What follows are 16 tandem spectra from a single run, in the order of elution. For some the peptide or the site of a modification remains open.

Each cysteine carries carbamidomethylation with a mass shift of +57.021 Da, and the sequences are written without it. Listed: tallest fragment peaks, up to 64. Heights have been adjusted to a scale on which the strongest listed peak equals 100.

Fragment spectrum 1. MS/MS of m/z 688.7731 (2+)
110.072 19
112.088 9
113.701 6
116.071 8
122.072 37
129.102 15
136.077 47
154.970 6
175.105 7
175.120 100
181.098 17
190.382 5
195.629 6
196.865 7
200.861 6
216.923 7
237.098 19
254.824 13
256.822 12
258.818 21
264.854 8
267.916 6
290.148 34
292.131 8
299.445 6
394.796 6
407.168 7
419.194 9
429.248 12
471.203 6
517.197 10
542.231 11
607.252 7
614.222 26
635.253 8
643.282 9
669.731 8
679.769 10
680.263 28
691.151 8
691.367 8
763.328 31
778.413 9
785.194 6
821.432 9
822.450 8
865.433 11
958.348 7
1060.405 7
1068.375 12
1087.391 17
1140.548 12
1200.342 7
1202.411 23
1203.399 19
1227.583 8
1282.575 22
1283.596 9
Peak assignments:
175.120,y_1 +R
290.148,y_2 +D
419.194,y_3 +E
635.253,y_5 +SE
763.328,y_6 +Q
607.252,y_10^2
292.131,b_2 +YQ
614.222,b_5 +AND[Cation:Na]
958.348,b_8 +QSE
1087.391,b_9 +E
1202.411,b_10 +D
1068.375,y_9-NH3
679.769,precursor-H2O^2
680.263,precursor-NH3^2
112.088,imm R-NH3
136.077,imm Y
Call: YQANDQSEEDR, carrying a sodium ion in place of a proton (+21.982 Da) at an undetermined site
ID confidence: good, 90%

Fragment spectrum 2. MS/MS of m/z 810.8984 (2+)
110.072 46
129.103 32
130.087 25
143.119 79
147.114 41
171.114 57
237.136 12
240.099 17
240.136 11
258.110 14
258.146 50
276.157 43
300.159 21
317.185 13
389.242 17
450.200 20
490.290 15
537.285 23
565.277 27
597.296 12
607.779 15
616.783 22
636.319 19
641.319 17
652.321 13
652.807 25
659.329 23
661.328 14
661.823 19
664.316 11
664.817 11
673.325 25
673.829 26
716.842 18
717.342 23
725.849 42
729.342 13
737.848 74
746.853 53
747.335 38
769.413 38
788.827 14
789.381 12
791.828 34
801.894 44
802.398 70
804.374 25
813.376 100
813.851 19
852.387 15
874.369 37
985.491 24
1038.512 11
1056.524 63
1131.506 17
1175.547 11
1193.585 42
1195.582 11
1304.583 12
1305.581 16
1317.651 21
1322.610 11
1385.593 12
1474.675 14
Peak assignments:
147.114,y_1 +K
276.157,y_2 +E
389.242,y_3 +I
490.290,y_4 +T
641.319,y_5 +E[Cation:Na]
769.413,y_6 +K
985.491,y_8 +TD
1056.524,y_9 +A
1193.585,y_10 +H
597.296,y_10^2
661.328,y_11^2 +Q
725.849,y_12^2 +E
171.114,b_2 +AV
300.159,b_3 +E
565.277,b_5 +QH
636.319,b_6 +A
852.387,b_8 +TD
1131.506,b_10 +KE[Cation:Na]
616.783,b_11^2 +T
673.325,b_12^2 +I
1474.675,b_13 +E
737.848,b_13^2
129.103,y_1-H2O
130.087,y_1-NH3
258.146,y_2-H2O
1038.512,y_9-H2O
652.321,y_11-H2O^2
652.807,y_11-NH3^2
716.842,y_12-H2O^2
607.779,b_11-H2O^2
664.316,b_12-H2O^2
664.817,b_12-NH3^2
143.119,a_2
537.285,a_5
801.894,precursor-H2O^2
240.099,int. EQ-H2O
258.110,int. EQ
110.072,imm H
673.829,b_12^2 13C
717.342,y_12-H2O^2 13C
802.398,precursor-H2O^2 13C
Call: AVEQHATDKETIEK with a sodium ion in place of a proton (+21.982 Da) (unlocalised)
ID confidence: good, 90%

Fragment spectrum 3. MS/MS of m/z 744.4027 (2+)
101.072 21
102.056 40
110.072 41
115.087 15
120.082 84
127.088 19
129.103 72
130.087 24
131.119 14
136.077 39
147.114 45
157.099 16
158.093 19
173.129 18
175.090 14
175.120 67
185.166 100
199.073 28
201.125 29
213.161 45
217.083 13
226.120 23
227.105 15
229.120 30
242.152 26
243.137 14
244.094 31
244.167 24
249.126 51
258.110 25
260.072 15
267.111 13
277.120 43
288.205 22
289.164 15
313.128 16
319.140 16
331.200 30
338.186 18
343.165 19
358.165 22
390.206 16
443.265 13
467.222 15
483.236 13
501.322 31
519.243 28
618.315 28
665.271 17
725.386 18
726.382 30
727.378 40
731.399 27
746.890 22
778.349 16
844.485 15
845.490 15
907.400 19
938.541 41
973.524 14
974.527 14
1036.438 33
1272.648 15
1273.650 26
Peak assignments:
147.114,y_1 +K
390.206,y_3 +NE
519.243,y_4 +E
618.315,y_5 +V
731.399,y_6 +I
844.485,y_7 +I
973.524,y_8 +E
1273.650,y_11 +GN[Deamidated]Q
213.161,b_2 +LV
129.103,y_1-H2O
130.087,y_1-NH3
185.166,a_2
343.165,int. VEN
101.072,imm Q
102.056,imm E
845.490,y_7 13C
974.527,y_8 13C
Call: LVGN[Deamidated]QEIIVENEK via the M+2 peak
ID confidence: fair, 70%
Other candidates: LVGNQ[Deamidated]EIIVENEK via the M+2 peak (speculative, 10%); anything else (speculative, 20%)

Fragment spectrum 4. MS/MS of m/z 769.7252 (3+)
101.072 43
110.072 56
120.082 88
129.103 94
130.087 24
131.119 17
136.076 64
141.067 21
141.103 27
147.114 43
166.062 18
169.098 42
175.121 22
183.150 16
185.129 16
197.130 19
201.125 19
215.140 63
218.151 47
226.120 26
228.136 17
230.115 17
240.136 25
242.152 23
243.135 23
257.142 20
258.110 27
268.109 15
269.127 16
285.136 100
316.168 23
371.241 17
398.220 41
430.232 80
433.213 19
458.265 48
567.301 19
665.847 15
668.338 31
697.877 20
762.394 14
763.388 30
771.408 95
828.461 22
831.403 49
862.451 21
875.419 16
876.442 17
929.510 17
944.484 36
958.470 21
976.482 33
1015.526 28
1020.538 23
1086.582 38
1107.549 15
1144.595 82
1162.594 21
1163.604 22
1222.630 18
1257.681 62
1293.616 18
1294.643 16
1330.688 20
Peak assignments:
147.114,y_1 +K
218.151,y_2 +A
430.232,y_4 +PD
668.338,y_6 +TH
831.403,y_7 +Y
944.484,y_8 +L
1015.526,y_9 +A
1162.594,y_10 +F
1330.688,y_12 +PA
665.847,y_12^2
976.482,b_9
129.103,y_1-H2O
130.087,y_1-NH3
201.125,y_2-NH3
1144.595,y_10-H2O
141.067,b_2-H2O
269.127,b_3-H2O
958.470,b_9-H2O
763.388,precursor-H2O^3
141.103,int. PA-CO
169.098,int. PA
185.129,int. AL
230.115,int. TQ
258.110,int. QE
316.168,int. PAF
433.213,int. PYAT
101.072,imm Q
110.072,imm H
120.082,imm F
136.076,imm Y
1163.604,y_10 13C
Call: GTQEKPYATPAFALYTHPDAK via the M+1 peak
ID confidence: firm, 99%
Modifications: none; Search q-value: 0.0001

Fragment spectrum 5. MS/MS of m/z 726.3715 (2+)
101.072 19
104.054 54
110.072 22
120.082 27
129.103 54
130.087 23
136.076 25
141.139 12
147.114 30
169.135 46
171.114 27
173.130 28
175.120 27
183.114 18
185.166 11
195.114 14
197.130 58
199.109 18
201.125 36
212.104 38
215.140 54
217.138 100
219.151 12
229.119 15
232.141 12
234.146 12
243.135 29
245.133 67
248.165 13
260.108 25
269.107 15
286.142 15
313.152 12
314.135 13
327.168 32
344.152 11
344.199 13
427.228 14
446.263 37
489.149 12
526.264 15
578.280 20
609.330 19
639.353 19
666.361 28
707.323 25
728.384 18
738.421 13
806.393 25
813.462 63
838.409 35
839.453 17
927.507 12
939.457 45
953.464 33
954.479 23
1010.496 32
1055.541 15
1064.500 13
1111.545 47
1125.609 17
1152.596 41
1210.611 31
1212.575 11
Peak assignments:
147.114,y_1 +K
248.165,y_2 +T
446.263,y_4 +PT
609.330,y_5 +Y
229.119,b_2 +ID
344.152,b_3 +D
129.103,y_1-H2O
130.087,y_1-NH3
201.125,a_2
136.076,imm Y
Call: IDDEELKYPTTK
ID confidence: fair, 75%
Other candidates: anything else (speculative, 25%)

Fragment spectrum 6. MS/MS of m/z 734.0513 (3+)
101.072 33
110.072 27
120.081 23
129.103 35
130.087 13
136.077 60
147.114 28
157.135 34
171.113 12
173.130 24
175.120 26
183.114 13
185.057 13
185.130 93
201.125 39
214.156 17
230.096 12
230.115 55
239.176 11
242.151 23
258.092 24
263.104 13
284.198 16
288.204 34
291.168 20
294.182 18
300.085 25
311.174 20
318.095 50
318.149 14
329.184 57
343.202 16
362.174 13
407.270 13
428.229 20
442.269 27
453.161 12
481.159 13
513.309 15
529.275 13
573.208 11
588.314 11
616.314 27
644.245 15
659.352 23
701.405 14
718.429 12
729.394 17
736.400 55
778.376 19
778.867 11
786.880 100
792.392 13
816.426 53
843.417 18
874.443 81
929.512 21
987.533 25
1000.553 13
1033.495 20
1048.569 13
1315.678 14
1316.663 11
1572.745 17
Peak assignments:
147.114,y_1 +K
291.168,y_3 +GS
428.229,y_4 +H
529.275,y_5 +T
616.314,y_6 +S
729.394,y_7 +L
816.426,y_8 +S
929.512,y_9 +L
1000.553,y_10 +A
1315.678,y_14
1572.745,y_16 +PC
786.880,y_16^2
843.417,y_17^2 +L
185.130,b_2 +IA
284.198,b_3 +V
513.309,b_5 +TQ
129.103,y_1-H2O
130.087,y_1-NH3
778.376,y_16-NH3^2
157.135,a_2
311.174,int. VTQ-H2O
329.184,int. VTQ
343.202,int. TQL
442.269,int. VTQL
101.072,imm Q
110.072,imm H
Call: IAVTQLPCGSGNALSLSTHGSK via the M+2 peak
ID confidence: firm, 99%
Modifications: only the fixed ones; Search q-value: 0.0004

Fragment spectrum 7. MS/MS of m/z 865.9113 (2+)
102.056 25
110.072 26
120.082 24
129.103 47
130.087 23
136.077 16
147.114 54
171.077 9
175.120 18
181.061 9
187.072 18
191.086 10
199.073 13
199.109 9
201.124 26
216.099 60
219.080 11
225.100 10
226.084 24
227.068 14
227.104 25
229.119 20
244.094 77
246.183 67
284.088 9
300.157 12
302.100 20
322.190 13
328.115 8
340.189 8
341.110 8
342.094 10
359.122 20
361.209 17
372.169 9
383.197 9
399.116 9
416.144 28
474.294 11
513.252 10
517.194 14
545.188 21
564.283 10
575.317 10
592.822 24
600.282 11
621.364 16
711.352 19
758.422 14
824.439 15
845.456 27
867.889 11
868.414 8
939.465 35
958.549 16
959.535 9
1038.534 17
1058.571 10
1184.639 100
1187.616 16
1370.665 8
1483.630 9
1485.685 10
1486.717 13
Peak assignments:
147.114,y_1 +K
246.183,y_2 +V
361.209,y_3 +D
474.294,y_4 +I
621.364,y_5 +F
758.422,y_6 +H
845.456,y_7 +S
958.549,y_8 +I
1184.639,y_10 +PE
592.822,y_10^2
244.094,b_2 +NE
359.122,b_3 +D
416.144,b_4 +G
545.188,b_5 +E
1483.630,b_13
129.103,y_1-H2O
130.087,y_1-NH3
226.084,b_2-H2O
227.068,b_2-NH3
341.110,b_3-H2O
342.094,b_3-NH3
399.116,b_4-NH3
216.099,a_2
517.194,a_5
187.072,int. GE
199.109,int. EP-CO
201.124,int. IS
225.100,int. SH
227.104,int. EP
229.119,int. ID
284.088,int. EDG-H2O
302.100,int. EDG
340.189,int. PEI
372.169,int. SHF
513.252,int. HFID
564.283,int. PEISH
711.352,int. PEISHF
102.056,imm E
110.072,imm H
120.082,imm F
Call: NEDGEPEISHFIDVK via the M+2 peak
ID confidence: firm, 99%
Modifications: none; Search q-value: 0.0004

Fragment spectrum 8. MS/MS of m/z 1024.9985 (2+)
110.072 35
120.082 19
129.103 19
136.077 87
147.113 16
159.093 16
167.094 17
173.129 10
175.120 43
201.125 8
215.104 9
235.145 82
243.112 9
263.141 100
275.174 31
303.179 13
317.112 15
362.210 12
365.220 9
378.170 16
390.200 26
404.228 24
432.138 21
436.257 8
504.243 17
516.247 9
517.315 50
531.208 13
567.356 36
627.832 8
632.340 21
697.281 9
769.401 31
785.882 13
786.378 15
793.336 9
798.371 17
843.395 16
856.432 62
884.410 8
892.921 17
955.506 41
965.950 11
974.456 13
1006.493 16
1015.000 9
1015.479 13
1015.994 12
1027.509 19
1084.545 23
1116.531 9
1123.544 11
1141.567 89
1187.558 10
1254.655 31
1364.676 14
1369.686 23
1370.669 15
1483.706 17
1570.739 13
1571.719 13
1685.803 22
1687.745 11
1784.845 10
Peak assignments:
175.120,y_1 +R
303.179,y_2 +Q
404.228,y_3 +T
517.315,y_4 +L
632.340,y_5 +D
769.401,y_6 +H
856.432,y_7 +S
955.506,y_8 +V
1084.545,y_9 +E
1141.567,y_10 +G
1254.655,y_11 +L
627.832,y_11^2
1369.686,y_12 +D
1483.706,y_13 +N
1570.739,y_14 +S
785.882,y_14^2
1685.803,y_15 +D
843.395,y_15^2
1784.845,y_16 +V
892.921,y_16^2
974.456,y_17^2 +Y
263.141,b_2 +VY
362.210,b_3 +V
793.336,b_7
1123.544,y_10-H2O
884.410,y_16-NH3^2
965.950,y_17-NH3^2
235.145,a_2
1015.000,precursor-H2O^2
1015.479,precursor-NH3^2
215.104,int. VD
317.112,int. DSN
378.170,int. YVD
432.138,int. DSND
110.072,imm H
136.077,imm Y
786.378,y_14^2 13C
Call: VYVDSNDLGEVSHDLTQR via the M+2 peak
ID confidence: firm, 99%
Modifications: none; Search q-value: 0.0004

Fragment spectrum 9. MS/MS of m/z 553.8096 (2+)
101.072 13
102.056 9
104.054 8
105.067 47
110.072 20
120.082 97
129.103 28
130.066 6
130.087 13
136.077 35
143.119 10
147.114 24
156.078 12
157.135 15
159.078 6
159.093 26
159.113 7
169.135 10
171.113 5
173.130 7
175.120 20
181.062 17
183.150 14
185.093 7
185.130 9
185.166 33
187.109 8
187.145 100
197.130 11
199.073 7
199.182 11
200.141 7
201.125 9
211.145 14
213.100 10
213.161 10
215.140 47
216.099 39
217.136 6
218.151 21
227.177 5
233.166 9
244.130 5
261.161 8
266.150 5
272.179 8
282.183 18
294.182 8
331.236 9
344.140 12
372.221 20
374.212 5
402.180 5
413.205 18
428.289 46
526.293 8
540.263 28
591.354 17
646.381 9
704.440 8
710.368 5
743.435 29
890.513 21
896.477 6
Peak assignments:
147.114,y_1 +K
218.151,y_2 +A
331.236,y_3 +L
428.289,y_4 +P
591.354,y_5 +Y
704.440,y_6 +L
890.513,y_7 +W
216.099,b_2 +SQ
402.180,b_3 +W
129.103,y_1-H2O
130.087,y_1-NH3
200.141,y_2-H2O
201.125,y_2-NH3
199.073,b_2-NH3
282.183,int. PLA
374.212,int. LYP
101.072,imm Q
136.077,imm Y
159.093,imm W
Call: SQWLYPLAK via the M+1 peak
ID confidence: firm, 99%
Modifications: none; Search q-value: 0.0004

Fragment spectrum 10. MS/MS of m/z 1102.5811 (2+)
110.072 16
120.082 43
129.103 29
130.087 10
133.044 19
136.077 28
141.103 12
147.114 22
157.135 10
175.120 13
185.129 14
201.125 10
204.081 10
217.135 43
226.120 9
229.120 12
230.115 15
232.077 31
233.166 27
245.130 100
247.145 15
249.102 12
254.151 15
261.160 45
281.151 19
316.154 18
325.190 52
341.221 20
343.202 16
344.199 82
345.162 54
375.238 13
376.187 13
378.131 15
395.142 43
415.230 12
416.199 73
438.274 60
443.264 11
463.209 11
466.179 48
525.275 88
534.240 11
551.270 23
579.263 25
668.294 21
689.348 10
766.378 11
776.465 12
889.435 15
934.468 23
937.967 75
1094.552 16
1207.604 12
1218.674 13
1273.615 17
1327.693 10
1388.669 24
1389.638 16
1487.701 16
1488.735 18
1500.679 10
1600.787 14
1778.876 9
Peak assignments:
175.120,y_1 +R
375.238,y_3 +SI
889.435,y_8
1273.615,y_12
1487.701,y_14 +VD
1600.787,y_15 +L
261.160,b_2 +FL
344.199,b_3-H2O
233.166,a_2
120.082,imm F
Call: FLTQLLVDNGNVVNEGDSIR via the M+1 peak
ID confidence: fair, 75%
Other candidates: anything else (speculative, 25%)

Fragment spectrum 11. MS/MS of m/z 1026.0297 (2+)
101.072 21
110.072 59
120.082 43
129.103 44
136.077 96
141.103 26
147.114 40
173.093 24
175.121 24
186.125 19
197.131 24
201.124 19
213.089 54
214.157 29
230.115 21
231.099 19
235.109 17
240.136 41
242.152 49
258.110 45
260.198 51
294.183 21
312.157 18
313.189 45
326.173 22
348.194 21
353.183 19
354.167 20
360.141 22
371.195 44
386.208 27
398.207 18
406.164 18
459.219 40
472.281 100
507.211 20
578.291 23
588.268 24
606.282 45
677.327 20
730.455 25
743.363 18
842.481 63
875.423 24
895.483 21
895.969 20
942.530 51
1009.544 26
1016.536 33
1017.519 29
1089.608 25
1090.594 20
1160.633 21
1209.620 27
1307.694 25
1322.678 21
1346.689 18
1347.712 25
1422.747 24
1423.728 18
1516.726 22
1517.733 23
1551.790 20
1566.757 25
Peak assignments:
147.114,y_1 +K
294.183,y_2 +F
1566.757,y_13
258.110,b_2 +QE
371.195,b_3 +L
129.103,y_1-H2O
353.183,b_3-H2O
354.167,b_3-NH3
101.072,a_1
230.115,a_2
120.082,imm F
Call: QELIDEIEADEKLTEFK via the M+1 peak
ID confidence: good, 85%
Other candidates: anything else (speculative, 15%)
Modifications: none; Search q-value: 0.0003

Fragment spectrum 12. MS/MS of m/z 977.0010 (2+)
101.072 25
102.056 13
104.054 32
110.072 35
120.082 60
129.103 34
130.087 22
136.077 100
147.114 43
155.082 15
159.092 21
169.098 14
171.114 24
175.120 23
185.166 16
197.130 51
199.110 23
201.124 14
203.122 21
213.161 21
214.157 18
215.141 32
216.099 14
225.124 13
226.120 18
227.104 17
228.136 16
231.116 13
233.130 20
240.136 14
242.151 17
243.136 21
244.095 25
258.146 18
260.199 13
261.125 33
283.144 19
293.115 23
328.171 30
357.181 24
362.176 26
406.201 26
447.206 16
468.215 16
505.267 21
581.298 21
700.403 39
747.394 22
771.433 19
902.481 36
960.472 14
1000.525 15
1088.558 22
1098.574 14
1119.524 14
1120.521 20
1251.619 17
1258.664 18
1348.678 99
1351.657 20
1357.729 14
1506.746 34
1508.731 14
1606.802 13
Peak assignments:
175.120,y_1 +R
700.403,y_6
771.433,y_7 +A
902.481,y_8 +M
1088.558,y_9 +W
1251.619,y_10 +Y
1348.678,y_11 +P
1506.746,y_13 +GT
215.141,b_2 +IT
197.130,b_2-H2O
328.171,b_3-H2O
240.136,int. VGT-H2O
258.146,int. VGT
362.176,int. TPY
447.206,int. PYW
102.056,imm E
104.054,imm M
136.077,imm Y
159.092,imm W
Call: ITMVGTPYWMAPEIVSR via the M+2 peak
ID confidence: firm, 99%
Modifications: none; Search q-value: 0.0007

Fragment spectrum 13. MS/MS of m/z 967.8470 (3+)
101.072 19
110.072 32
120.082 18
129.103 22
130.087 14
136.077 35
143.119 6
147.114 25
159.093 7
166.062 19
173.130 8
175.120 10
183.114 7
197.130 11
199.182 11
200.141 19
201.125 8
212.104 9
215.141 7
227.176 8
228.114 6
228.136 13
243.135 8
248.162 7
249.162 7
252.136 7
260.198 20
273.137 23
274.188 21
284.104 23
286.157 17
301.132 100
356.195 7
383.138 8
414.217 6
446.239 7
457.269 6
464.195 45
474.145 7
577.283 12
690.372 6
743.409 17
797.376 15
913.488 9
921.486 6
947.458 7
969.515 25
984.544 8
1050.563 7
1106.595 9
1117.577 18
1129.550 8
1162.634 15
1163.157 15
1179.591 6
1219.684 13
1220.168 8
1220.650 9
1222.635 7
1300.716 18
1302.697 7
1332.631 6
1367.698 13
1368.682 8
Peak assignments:
147.114,y_1 +K
260.198,y_2 +I
984.544,y_18^2
1106.595,y_20^2 +ED
1219.684,y_22^2 +LL
913.488,y_24^3 +HY
301.132,b_2 +YH
464.195,b_3 +Y
577.283,b_4 +L
690.372,b_5 +L
947.458,b_15^2
1129.550,b_19^2
129.103,y_1-H2O
130.087,y_1-NH3
273.137,a_2
252.136,int. PPG
414.217,int. HYL
110.072,imm H
136.077,imm Y
Call: YHYLLEDLDEQ[Deamidated]GRPYPPGLITAVIK
ID confidence: fair, 65%
Other candidates: YHYLLEDLDEQGRPYPPGLITAVIK via the M+1 peak (speculative, 15%); anything else (speculative, 20%)
The 1 Da shift has two readings: isotope or deamidation.

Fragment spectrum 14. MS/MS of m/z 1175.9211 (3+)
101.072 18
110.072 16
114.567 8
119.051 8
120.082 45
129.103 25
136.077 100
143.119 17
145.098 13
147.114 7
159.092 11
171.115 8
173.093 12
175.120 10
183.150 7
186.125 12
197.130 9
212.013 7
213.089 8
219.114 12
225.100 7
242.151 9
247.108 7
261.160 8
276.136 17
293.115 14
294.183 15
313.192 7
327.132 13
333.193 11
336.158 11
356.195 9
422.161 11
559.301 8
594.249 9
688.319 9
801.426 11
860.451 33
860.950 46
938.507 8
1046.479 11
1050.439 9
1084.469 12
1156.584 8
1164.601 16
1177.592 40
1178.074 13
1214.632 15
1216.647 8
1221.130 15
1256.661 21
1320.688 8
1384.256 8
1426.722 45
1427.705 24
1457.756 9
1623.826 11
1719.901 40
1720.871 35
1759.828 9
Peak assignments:
175.120,y_1 +R
559.301,y_4 +QQQ
801.426,y_6 +IE
1214.632,y_9 +NWI
1426.722,y_11 +PD
1719.901,y_14 +PPV
860.451,y_14^2
1164.601,y_19^2
1221.130,y_20^2 +L
1256.661,y_21^2 +A
1320.688,y_22^2 +Q
173.093,b_2 +TA
336.158,b_3 +Y
594.249,b_5 +EE
1084.469,b_9
1457.756,y_24-NH3^2
145.098,a_2
186.125,int. GK
197.130,int. PV
213.089,int. PD
261.160,int. LF
293.115,int. YE
294.183,int. PPV
313.192,int. QAL
327.132,int. PDN
333.193,int. FGK
422.161,int. YEE
101.072,imm Q
120.082,imm F
136.077,imm Y
159.092,imm W
860.950,y_14^2 13C
Call: TAYEEYQQALFQ[Deamidated]FGKPPVPDNWIIEQQQR via the M+1 peak
ID confidence: fair, 75%
Other candidates: TAYEEYQQALFQFGKPPVPDN[Deamidated]WIIEQQQR via the M+1 peak (speculative, 15%)

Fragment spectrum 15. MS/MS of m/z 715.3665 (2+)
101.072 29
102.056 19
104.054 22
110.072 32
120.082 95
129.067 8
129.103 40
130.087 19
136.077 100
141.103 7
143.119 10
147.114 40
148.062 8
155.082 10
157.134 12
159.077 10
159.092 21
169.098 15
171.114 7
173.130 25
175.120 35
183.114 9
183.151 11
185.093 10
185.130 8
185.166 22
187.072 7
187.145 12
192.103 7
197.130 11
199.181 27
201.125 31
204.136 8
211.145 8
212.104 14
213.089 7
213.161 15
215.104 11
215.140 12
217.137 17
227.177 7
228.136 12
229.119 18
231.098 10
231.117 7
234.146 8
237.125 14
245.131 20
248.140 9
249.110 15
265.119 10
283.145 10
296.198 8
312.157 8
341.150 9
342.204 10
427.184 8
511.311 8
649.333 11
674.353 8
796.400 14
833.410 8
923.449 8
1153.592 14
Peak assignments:
175.120,y_1 +R
649.333,y_5
796.400,y_6 +F
1153.592,y_9 +PFI
102.056,a_1
120.082,imm F
Call: Q[Deamidated]FPFIFPFETR
ID confidence: speculative, 30%
Other candidates: QFPFIFPFETR via the M+1 peak (speculative, 5%); anything else (fair, 65%)
The 1 Da shift has two readings: isotope or deamidation.

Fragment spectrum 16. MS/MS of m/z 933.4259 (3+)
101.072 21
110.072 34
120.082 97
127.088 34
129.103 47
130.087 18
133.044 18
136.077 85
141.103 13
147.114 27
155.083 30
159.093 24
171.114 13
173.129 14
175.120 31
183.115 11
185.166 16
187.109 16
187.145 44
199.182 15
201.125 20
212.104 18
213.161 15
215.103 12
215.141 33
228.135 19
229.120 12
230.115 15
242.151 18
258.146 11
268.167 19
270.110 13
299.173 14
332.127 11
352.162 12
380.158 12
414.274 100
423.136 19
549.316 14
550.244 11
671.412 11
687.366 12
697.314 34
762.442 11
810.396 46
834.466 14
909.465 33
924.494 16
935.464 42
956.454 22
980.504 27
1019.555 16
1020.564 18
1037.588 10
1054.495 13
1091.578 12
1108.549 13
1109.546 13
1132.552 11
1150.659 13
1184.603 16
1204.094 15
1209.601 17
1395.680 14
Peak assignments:
175.120,y_1 +R
550.244,y_4 +CNT
697.314,y_5 +F
810.396,y_6 +I
909.465,y_7 +V
980.504,y_8 +A
1108.549,y_9 +Q
1209.601,y_10 +T
423.136,b_3 +FDC
299.173,int. QAV
101.072,imm Q
120.082,imm F
133.044,imm C(cam)
136.077,imm Y
1109.546,y_9 13C
Call: FDCLCDLYDSISVTQAVIFCNTR via the M+1 peak
ID confidence: fair, 65%
Other candidates: FDCLCDLYDSISVTQ[Deamidated]AVIFCNTR (speculative, 25%)
The 1 Da shift has two readings: isotope or deamidation.

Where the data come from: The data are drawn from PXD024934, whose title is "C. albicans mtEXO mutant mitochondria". The sample was sourced from Candida albicans. Recorded for this sample: material: isolated mitochondria; extract: FASP trypsin digest. Peptides were generated by digestion with trypsin. Instrument used: LTQ Orbitrap Elite. Fragmentation used: HCD.